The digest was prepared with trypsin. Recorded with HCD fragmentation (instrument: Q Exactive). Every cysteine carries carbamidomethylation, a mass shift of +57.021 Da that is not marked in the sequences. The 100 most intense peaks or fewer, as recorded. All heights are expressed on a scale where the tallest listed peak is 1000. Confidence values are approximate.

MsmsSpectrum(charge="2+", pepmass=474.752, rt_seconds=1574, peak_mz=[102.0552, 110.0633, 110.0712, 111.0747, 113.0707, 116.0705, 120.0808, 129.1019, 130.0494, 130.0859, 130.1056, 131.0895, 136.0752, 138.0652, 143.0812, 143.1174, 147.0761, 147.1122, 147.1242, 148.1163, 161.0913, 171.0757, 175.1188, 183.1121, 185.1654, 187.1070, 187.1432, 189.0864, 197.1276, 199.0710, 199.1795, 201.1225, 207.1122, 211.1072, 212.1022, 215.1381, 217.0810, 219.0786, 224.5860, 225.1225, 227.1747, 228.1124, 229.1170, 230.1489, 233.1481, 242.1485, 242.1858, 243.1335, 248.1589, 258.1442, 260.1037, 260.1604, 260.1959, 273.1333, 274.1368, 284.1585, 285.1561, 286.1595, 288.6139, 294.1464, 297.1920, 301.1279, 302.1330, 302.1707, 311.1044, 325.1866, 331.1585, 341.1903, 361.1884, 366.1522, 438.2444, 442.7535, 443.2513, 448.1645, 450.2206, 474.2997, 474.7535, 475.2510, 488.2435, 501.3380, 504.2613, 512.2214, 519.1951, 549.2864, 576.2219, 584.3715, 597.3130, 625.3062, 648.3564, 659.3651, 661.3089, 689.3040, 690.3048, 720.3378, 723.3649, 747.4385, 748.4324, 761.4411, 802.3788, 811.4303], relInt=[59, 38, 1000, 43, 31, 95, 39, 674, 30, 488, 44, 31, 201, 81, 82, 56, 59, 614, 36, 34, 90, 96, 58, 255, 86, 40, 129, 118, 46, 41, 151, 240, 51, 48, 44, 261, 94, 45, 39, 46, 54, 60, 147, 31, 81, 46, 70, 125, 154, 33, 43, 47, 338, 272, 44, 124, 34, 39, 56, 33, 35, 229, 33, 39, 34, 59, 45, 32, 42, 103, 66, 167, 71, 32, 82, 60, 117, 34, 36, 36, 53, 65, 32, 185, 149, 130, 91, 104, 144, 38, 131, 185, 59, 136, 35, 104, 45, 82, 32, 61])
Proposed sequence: HYM(ox)AGILK
Match confidence: 99%
Modified residues: oxidation on M3; Matched intensity: 54%; Neutral mass: 947.489 Da
Peak labels:
- 110.0712: immonium H
- 129.1019: y1-H2O
- 147.1122: y1
- 130.0859: y1-NH3
- 260.1959: y2
- 273.1333: a2
- 301.1279: b2
- 136.0752: immonium Y
- 689.3040: b6
- 442.7535: p-CH4SO^2
- 576.2219: b5
- 661.3089: a6
- 584.3715: y6-CH4SO
- 474.7535: p^2
- 625.3062: b6-CH4SO
- 747.4385: y7-CH4SO
- 443.2513: p-CH4SO^2 M+1
- 242.1858: y2-H2O
- 512.2214: b5-CH4SO
- 811.4303: y7
- 690.3048: b6 M+1
- 288.6139: b5^2
- 242.1485: AGI internal
- 130.1056: y1-H2O M+1
- 274.1368: a2 M+1
- 260.1037: b4^2
- 111.0747: immonium H M+1
- 501.3380: y5
- 475.2510: p^2 M+1
- 148.1163: y1 M+1
- 302.1330: b2 M+1
- 448.1645: b3
- 519.1951: b4
- 802.3788: b7
- 131.0895: y1-NH3 M+1